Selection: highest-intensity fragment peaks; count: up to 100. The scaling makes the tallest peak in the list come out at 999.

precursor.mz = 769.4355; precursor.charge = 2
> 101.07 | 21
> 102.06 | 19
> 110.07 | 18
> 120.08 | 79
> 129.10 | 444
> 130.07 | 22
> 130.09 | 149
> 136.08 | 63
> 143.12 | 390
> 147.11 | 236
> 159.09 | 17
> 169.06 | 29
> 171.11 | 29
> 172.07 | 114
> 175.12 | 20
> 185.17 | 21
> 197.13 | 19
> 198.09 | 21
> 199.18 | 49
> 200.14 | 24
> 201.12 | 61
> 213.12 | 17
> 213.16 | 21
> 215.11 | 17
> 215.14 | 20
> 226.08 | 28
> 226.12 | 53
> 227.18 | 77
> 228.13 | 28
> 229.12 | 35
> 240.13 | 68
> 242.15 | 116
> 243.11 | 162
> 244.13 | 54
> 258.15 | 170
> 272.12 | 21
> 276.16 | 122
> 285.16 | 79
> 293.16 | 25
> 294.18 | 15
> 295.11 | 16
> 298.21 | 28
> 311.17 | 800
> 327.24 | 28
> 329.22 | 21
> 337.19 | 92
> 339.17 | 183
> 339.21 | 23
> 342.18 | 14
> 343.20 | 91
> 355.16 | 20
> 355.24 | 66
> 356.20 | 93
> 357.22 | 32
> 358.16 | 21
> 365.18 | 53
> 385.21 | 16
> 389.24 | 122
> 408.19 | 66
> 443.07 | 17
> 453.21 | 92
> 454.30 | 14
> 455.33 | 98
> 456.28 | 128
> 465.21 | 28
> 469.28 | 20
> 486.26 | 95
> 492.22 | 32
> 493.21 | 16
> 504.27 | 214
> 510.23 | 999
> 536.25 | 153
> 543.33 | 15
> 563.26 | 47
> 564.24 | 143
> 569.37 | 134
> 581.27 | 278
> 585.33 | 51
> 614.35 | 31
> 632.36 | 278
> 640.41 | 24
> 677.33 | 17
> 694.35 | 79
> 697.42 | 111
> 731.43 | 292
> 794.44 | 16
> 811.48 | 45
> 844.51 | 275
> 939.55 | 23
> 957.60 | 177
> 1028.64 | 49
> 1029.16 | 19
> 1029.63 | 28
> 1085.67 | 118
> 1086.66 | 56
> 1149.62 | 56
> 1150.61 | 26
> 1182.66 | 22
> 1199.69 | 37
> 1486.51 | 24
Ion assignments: imm(Q) 101.07; imm(E) 102.06; y_1-H2O 129.10; y_1-NH3 130.09; int(GI-CO) 143.12; y_1 147.11; b_2 169.06; int(GI) 171.11; int(NG) 172.07; int(IV-CO) 185.17; a_3 198.09; int(LI-CO) 199.18; int(IN-CO) 200.14; int(DI-CO) 201.12; int(IV) 213.16; b_3 226.08; int(LI) 227.18; int(IN) 228.13; int(DI) 229.12; int(GAL) 242.15; int(NGA) 243.11; int(KD) 244.13; y_2-H2O 258.15; y_2 276.16; int(GIN) 285.16; int(ALI) 298.21; a_4 311.17; b_4 339.17; int(GGIN) 342.18; int(VKD) 343.20; int(GALI) 355.24; int(KDI) 357.22; int(DIE) 358.16; y_3 389.24; b_5 453.21; int(IVKD) 456.28; y_4-H2O 486.26; b_6-H2O 492.22; b_6-NH3 493.21; y_4 504.27; b_6 510.23; y_10^2 543.33; b_7-H2O 563.26; b_7-NH3 564.24; b_7 581.27; y_5-H2O 614.35; y_5 632.36; b_8-NH3 677.33; b_8 694.35; y_6 731.43; y_7 844.51; y_8 957.60; y_9 1028.64; y_10 1085.67; b_12 1149.62; y_11 1199.69
Proposed peptides:
- [Gln->pyro-Glu]-QGGINGALIVKDIEK, probability 0.99
Elemental formula: C68H116N18O22 | Calculated monoisotopic mass: 1536.8512 Da | Precursor error: +3.4 ppm | Matched intensity: 80% | Backbone bonds with an ion: 13 of 14 | Protein: Flagellin (flaB, A0A0B7GXE1) | Location: 15-29

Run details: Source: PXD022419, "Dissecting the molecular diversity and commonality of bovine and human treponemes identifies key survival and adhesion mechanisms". The sample: material: cell pellet. Proteins were subjected to digestion with trypsin. MS instrument: Q Exactive.